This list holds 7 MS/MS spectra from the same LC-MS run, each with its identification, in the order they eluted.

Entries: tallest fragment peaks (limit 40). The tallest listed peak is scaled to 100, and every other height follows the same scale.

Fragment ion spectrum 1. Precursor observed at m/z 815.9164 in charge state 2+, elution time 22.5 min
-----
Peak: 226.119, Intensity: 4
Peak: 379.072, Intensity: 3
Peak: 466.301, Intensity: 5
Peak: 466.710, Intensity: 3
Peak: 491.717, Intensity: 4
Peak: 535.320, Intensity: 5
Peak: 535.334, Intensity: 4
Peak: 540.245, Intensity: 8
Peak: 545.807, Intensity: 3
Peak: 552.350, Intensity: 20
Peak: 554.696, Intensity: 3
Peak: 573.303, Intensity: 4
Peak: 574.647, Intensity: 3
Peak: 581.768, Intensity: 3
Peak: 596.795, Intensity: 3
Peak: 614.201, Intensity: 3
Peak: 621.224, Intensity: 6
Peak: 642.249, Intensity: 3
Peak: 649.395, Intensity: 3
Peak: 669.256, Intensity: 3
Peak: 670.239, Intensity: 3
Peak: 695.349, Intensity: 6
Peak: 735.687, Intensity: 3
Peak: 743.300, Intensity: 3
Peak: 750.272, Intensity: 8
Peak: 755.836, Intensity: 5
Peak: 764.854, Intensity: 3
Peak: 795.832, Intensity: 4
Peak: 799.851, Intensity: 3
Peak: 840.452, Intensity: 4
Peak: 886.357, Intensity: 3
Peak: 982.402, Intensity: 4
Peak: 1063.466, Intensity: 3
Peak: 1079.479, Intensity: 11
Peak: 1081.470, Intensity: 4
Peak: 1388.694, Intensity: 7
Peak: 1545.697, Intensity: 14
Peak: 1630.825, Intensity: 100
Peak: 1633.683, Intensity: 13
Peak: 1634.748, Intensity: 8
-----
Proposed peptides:
1) NKPVLPPPGGPDDGDR | 90%
Monoisotopic mass: 1629.8111 Da
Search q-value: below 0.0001
Protein's organism: Caulobacter vibrioides
Residues whose order the peaks leave open: N1-K2, P3-V4, P7-R16
Fragment annotation:
b2-NH3+	226.119
y10++	491.717
b5-NH3+	535.320
y11++	540.245
b5+	552.350
y12++	596.795
b6+	649.395
y11+	1079.479
y14+	1388.694
p+	1630.825

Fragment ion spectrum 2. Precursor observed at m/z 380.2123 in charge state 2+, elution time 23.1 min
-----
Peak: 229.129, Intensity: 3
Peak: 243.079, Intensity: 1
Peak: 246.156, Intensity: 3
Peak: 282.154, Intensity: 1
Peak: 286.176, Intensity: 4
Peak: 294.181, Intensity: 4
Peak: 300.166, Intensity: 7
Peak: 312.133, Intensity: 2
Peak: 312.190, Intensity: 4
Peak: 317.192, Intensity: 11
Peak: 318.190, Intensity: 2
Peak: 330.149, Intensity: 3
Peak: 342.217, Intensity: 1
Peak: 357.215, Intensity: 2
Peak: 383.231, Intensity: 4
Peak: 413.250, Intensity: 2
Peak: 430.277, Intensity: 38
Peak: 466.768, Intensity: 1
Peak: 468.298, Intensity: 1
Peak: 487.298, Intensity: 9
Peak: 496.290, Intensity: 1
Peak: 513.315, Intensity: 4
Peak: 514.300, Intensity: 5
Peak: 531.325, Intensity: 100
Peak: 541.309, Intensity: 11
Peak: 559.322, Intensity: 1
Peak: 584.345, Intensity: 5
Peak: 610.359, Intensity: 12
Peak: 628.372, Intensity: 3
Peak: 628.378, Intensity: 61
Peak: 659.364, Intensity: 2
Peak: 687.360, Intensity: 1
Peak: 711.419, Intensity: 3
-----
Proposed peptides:
1) MPTIAAR | 99%
Monoisotopic mass: 758.4109 Da
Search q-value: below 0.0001
Protein's organism: Caulobacter vibrioides
Residues whose order the peaks leave open: A6-R7
Fragment annotation:
y2-NH3+	229.129
y2+	246.156
internal-TIA	286.176
internal-PTI-H2O	294.181
y3-NH3+	300.166
internal-PTI	312.190
y3+	317.192
b3+	330.149
internal-TIAA	357.215
internal-PTIA	383.231
y4-NH3+	413.250
y4+	430.277
y5-H2O+	513.315
y5-NH3+	514.300
y5+	531.325
y6+	628.378

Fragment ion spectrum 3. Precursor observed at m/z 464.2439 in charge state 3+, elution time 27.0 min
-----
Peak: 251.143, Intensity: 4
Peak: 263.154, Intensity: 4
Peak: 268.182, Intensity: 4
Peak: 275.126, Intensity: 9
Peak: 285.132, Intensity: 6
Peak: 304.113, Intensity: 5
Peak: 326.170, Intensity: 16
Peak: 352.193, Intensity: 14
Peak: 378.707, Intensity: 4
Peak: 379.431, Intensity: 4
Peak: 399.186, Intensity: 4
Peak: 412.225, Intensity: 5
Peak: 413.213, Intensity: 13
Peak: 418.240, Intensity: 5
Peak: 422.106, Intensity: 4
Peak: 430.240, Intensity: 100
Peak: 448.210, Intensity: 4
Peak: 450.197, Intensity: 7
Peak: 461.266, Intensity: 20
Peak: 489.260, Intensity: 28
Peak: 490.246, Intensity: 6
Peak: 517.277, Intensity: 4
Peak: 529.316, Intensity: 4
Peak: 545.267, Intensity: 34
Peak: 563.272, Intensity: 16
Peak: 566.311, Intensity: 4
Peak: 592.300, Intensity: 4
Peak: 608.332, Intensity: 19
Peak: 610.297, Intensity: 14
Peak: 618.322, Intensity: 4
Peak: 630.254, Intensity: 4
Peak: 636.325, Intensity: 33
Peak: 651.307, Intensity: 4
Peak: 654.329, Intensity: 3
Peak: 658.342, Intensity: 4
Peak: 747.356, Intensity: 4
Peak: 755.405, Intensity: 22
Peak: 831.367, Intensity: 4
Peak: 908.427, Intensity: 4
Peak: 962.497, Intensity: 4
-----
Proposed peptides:
1) TLHHFPLDPASR | 99%
Monoisotopic mass: 1389.7153 Da
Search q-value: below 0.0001
Protein's organism: Caulobacter vibrioides
Residues whose order the peaks leave open: T1-H3, P6-L7, P9-R12
Fragment annotation:
internal-HH	275.126
internal-HF	285.132
internal-PLD	326.170
b3+	352.193
y4-H2O+	412.225
y4-NH3+	413.213
y4+	430.240
b4+	489.260
y5+	545.267
a5+	608.332
b5-H2O+	618.322
b5+	636.325
y7+	755.405

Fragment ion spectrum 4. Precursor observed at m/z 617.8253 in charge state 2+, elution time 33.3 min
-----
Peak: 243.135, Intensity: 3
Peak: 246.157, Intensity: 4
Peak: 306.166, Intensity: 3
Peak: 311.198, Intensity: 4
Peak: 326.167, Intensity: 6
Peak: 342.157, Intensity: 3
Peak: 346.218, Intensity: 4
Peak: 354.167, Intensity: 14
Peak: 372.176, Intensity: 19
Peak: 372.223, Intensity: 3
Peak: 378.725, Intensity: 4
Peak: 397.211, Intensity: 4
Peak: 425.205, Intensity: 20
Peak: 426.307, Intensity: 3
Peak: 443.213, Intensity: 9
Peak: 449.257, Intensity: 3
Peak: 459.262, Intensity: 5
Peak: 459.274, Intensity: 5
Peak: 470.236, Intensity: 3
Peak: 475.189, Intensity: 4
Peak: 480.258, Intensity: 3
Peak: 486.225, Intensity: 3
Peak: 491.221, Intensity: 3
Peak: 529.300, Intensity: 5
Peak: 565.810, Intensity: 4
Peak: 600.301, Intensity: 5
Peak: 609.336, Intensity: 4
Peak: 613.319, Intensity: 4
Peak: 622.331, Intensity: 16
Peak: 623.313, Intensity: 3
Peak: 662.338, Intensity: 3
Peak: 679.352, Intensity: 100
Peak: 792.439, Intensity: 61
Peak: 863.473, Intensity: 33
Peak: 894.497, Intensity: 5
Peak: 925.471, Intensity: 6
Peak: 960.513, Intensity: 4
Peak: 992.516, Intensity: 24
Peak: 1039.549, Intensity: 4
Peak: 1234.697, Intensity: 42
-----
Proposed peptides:
1) ELEALGYNVAR | 99%
Monoisotopic mass: 1233.6354 Da
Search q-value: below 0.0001
Protein's organism: Caulobacter vibrioides
Residues whose order the peaks leave open: E1-L2, Y7-V9, A10-R11
Fragment annotation:
b2+	243.135
y2+	246.157
b3-H2O+	354.167
b3+	372.176
b4-H2O+	425.205
b4+	443.213
b6+	613.319
y5+	622.331
y6+	679.352
y7+	792.439
y8+	863.473
y9+	992.516

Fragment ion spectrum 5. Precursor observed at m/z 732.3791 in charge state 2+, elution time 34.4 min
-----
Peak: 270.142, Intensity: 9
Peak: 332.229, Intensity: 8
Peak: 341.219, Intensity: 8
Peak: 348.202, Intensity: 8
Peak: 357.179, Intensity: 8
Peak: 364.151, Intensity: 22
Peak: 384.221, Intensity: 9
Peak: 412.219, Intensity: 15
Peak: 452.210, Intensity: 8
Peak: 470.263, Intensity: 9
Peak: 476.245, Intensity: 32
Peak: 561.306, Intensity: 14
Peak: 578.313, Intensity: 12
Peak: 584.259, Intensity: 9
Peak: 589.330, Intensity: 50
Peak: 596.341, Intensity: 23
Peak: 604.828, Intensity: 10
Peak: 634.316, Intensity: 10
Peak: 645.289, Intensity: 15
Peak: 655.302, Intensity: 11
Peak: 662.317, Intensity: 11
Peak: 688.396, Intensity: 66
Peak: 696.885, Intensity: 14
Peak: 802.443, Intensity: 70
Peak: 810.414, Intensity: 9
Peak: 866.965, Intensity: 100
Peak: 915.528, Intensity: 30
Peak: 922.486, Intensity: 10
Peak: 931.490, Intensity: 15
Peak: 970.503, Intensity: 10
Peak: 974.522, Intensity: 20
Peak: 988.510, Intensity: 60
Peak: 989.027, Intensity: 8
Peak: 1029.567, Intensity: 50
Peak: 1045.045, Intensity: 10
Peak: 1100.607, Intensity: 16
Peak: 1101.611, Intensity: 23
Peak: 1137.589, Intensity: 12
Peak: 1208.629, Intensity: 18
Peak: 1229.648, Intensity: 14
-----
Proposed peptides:
1) AYEANLNVIETAR | 99%
Monoisotopic mass: 1462.7416 Da
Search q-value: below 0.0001
Protein's organism: Caulobacter vibrioides
Residues whose order the peaks leave open: A1-Y2, E10-R13
Fragment annotation:
b3+	364.151
y4+	476.245
y5+	589.330
a6+	634.316
b6-NH3+	645.289
b6+	662.317
y6+	688.396
y7+	802.443
y8+	915.528
b9-H2O+	970.503
b9+	988.510
y9+	1029.567
y10+	1100.607
y11+	1229.648

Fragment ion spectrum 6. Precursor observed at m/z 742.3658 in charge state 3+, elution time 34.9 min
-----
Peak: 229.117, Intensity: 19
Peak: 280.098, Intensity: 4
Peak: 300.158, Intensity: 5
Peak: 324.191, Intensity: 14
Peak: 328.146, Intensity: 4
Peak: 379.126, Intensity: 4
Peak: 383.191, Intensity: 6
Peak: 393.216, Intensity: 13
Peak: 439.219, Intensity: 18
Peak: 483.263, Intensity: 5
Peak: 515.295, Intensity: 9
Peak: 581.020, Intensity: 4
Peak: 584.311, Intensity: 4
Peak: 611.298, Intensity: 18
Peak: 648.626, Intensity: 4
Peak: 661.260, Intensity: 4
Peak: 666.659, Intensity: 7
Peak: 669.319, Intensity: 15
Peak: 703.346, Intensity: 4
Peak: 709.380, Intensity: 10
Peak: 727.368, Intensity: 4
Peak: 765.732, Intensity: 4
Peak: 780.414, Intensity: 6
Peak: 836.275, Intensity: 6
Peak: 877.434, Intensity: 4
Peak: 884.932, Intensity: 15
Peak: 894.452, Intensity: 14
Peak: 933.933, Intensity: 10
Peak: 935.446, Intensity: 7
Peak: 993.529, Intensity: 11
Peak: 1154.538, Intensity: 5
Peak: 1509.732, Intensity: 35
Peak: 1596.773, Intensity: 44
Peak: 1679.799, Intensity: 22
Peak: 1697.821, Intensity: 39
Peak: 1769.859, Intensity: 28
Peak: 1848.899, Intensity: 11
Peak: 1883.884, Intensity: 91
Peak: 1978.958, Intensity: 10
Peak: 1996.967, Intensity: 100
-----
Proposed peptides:
1) EVLDATSGLWC[+57.0215]VNAGHDRPK | 99%
Monoisotopic mass: 2224.0695 Da
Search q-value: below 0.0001
Protein's organism: Caulobacter vibrioides
Residues whose order the peaks leave open: E1-V2, G8-C11, G15-H16, D17-K20
Fragment annotation:
b2+	229.117
internal-LDA	300.158
b3-H2O+	324.191
b4-H2O+	439.219
y4+	515.295
b6-H2O+	611.298
y6+	709.380
y7+	780.414
y8-NH3+	877.434
y16++	884.932
y8+	894.452
y17-NH3++	933.933
y9+	993.529
y13+	1509.732
y14+	1596.773
y15-H2O+	1679.799
y15+	1697.821
y17+	1883.884
y18-H2O+	1978.958
y18+	1996.967

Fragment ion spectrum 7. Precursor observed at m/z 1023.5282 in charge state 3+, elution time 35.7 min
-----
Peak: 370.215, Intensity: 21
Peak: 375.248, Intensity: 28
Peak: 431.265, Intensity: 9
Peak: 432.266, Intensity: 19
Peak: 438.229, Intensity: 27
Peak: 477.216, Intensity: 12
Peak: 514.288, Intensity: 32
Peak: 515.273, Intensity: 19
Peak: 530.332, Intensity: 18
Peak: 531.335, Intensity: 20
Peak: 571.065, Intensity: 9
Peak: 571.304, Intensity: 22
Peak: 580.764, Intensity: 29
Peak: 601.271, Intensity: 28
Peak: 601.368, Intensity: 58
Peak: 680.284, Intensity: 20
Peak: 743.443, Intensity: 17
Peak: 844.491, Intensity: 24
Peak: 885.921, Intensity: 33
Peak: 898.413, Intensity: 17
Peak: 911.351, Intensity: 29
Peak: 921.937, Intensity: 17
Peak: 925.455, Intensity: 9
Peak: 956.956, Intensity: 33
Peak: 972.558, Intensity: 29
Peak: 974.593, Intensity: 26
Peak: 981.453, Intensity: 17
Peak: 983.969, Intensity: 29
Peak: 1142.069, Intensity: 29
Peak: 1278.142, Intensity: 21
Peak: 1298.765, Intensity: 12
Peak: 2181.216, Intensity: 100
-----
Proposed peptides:
1) ALVETGAVSRQDNDDAQAAALQTAAAVGVQK | 90%
Monoisotopic mass: 3067.5534 Da
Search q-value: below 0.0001
Protein's organism: Caulobacter vibrioides
Residues whose order the peaks leave open: A1-T5, A7-Q17, A20-L21, G28-K31
Fragment annotation:
y4+	431.265
b5+	514.288
y5+	530.332
b6+	571.304
y6+	601.368
y8+	743.443
y9+	844.491
b17++	885.921
b19++	956.956
y10+	972.558
b20-NH3++	983.969
y26++	1278.142

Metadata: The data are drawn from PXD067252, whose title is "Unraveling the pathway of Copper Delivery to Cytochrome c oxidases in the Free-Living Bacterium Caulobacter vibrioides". In terms of species, the sample is from Caulobacter vibrioides NA1000. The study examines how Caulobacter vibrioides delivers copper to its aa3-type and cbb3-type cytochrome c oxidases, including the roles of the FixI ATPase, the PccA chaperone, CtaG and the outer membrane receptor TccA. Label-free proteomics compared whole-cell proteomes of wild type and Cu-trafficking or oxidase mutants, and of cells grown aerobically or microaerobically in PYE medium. The proteins underwent trypsin digestion. Which instrument? timsTOF Pro.